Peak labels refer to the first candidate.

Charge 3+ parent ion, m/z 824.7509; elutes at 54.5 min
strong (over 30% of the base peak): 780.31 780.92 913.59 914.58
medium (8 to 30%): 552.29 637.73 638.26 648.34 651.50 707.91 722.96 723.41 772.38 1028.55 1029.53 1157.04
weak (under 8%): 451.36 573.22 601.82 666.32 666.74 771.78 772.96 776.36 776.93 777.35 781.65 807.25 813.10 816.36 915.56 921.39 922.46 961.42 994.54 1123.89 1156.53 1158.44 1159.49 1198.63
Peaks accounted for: y1 (451.36), y2 (552.29), y4 (816.36), y5 (913.59), y6 (1028.55), y8 (1198.63), y11^2 (776.36), b3 (648.34), b6 (921.39), b8^2 (573.22), b9^2 (638.26), b10^2 (666.32), b11^2 (722.96), b12^2 (780.31), y5+i (914.58), b6+i (922.46), y6+i (1029.53)
Possible sequences:
#1 [+304.2071]-EVDGTDSHEGLDPTYTK[+304.2071] [firm, 99%]
Modifications: a TMTpro tag on the N-terminus and a TMTpro tag on K17
Molecular formula: C94[13C]14H168N22[15N]4O39
Error: -0.2 ppm
Matched intensity: 52%
Backbone bonds with an ion: 10 of 16
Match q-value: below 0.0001
Species: Streptomyces formicae
Measured neutral mass: 2471.231 Da

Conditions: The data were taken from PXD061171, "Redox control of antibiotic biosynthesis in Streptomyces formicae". Derived from Streptomyces formicae. Protease for the digest: trypsin. Setup: Orbitrap Eclipse, CID. MS2 resolution: low (0.5 m/z tolerance).